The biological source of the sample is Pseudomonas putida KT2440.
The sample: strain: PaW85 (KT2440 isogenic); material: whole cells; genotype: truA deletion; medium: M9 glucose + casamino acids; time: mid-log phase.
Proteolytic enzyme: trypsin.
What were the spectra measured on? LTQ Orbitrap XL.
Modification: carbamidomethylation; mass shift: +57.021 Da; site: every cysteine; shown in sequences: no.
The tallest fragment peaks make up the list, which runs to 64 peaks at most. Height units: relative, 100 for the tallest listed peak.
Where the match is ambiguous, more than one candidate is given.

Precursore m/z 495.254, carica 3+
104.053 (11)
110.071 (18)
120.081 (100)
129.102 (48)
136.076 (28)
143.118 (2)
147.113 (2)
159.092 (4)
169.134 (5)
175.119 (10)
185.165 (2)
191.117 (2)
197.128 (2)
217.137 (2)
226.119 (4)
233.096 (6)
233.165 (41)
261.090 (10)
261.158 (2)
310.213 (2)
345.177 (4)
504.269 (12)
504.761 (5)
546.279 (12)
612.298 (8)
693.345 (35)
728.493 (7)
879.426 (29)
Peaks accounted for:
- 175.119: y1
- 546.279: y4
- 693.345: y5
- 879.426: y6
- 504.269: y7^2
- 612.298: y9^2
- 261.158: b2
- 233.165: a2
- 345.177: internal TDK
- 120.081: imm F
- 159.092: imm W
Ranked matches:
1) FITDKWFWQGR (confidence 0.95)
Chemical formula: C73H98N18O16
Matched intensity: 63%
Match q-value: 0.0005
Species: Pseudomonas putida
Residues whose order the peaks leave open: F1-I2, T3-D4, W8-G10